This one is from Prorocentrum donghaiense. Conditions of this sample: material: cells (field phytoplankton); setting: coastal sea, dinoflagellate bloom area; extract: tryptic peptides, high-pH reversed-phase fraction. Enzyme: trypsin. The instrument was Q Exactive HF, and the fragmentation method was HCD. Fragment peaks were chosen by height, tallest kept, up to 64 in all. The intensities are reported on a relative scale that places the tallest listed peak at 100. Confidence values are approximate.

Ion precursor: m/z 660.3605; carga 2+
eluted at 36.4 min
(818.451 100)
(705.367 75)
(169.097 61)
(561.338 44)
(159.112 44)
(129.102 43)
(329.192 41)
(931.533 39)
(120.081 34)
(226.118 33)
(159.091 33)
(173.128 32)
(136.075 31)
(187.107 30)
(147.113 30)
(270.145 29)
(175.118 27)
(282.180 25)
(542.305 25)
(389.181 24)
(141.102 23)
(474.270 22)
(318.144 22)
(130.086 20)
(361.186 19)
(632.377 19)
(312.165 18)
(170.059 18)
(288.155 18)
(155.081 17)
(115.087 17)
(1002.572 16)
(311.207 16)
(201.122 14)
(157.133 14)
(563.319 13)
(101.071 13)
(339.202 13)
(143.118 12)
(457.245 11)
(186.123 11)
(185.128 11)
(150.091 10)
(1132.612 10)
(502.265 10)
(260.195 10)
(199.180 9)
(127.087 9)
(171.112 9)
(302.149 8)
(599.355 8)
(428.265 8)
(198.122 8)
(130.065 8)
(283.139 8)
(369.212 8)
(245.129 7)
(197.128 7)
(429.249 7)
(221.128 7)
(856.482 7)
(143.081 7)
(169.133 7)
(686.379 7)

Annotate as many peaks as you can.
136.08 -> Y immonium, 175.12 -> y1, 226.12 -> GPA internal, 282.18 -> PAI internal, 312.17 -> y3-NH3, 318.14 -> b3, 329.19 -> y3, 339.20 -> GPAI internal, 361.19 -> a4, 389.18 -> b4, 428.27 -> y4, 474.27 -> a5, 502.27 -> b5, 542.31 -> y5, 705.37 -> y6, 818.45 -> y7, 931.53 -> y8, 1002.57 -> y9

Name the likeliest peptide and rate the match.
1. YGPAIIYNVPGR, 99%

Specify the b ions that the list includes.
b3, b4 and b5.

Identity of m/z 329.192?
At m/z 329.192: y3, corresponding to the last 3 residues (PGR), charge 1+.

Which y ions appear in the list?
y1, y3, y4, y5, y6, y7, y8 and y9.

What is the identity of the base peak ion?
m/z 818.451 is y7: the last 7 residues (IYNVPGR), charge 1+.